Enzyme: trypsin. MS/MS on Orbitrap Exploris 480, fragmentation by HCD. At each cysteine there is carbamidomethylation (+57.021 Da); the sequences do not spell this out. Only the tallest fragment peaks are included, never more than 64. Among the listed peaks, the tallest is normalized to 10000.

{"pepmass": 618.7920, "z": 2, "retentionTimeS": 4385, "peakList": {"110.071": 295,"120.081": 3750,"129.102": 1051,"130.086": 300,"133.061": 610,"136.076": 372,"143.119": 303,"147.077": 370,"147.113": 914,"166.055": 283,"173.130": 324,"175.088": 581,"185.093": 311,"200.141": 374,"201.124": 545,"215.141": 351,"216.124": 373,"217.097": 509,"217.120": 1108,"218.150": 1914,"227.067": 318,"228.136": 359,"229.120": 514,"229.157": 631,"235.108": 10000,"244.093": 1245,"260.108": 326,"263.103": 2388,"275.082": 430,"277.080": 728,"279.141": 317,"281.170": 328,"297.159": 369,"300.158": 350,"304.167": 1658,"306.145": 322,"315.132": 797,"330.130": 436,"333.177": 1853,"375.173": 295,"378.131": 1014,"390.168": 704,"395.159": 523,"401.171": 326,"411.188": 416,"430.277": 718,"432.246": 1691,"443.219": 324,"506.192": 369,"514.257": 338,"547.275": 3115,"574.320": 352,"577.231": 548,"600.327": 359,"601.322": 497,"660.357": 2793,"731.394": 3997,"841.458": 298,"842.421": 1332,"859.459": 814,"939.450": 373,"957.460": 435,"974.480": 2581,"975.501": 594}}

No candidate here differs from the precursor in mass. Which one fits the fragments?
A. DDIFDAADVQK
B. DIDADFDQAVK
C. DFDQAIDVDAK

C, which is DFDQAIDVDAK. Matched b and y ion counts: 1 for A, 2 for B and 13 for C.

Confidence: 0.99
Annotated peaks: 120.081 Imm-F; 129.102 y1-H2O; 130.086 y1-NH3; 147.113 y1; 200.141 y2-H2O; 201.124 y2-NH3; 218.150 y2; 229.120 int. ID; 235.108 a2; 244.093 int. DQ; 263.103 b2; 300.158 int. AID; 315.132 int. DQA; 330.130 int. DVD; 333.177 y3; 378.131 b3; 401.171 int. DVDA; 432.246 y4; 506.192 b4; 547.275 y5; 577.231 b5; 660.357 y6; 731.394 y7; 842.421 y8-NH3; 859.459 y8; 957.460 y9-NH3; 974.480 y9